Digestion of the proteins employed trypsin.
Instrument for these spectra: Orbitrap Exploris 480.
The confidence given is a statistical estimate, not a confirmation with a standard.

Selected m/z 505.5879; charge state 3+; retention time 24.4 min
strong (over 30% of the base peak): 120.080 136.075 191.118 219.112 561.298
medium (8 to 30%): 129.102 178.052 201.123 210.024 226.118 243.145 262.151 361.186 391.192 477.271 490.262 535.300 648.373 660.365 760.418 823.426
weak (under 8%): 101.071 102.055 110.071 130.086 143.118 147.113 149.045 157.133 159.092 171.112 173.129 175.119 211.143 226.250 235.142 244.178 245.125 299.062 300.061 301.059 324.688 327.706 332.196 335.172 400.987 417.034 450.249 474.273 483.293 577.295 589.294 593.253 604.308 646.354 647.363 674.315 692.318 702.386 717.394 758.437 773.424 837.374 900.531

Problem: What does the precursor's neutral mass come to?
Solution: The value is 1513.742 Da, the product of (m/z − 1.00728) and 3.

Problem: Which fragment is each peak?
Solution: immonium E at 102.055 | immonium Y at 136.075 | y1+ at 175.119 | y2-NH3+ at 245.125 | y2+ at 262.151 | y3+ at 391.192 | y4+ at 490.262 | y5+ at 561.298 | b6+ at 593.253 | y6+ at 660.365 | b7-H2O+ at 674.315 | b7+ at 692.318 | y7+ at 823.426 | b8-H2O+ at 837.374

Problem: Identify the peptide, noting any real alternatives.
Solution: YGETAAVYVAVESR
Conf.: very strong

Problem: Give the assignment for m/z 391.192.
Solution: Ion y3+ is the peak at m/z 391.192: the last 3 residues (ESR), charge 1+.

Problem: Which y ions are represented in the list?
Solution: y1, y2, y3, y4, y5, y6 and y7.

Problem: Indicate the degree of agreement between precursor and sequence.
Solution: m/z calculated: 505.5877. Resulting error: +0.4 ppm.

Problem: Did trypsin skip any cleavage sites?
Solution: Zero.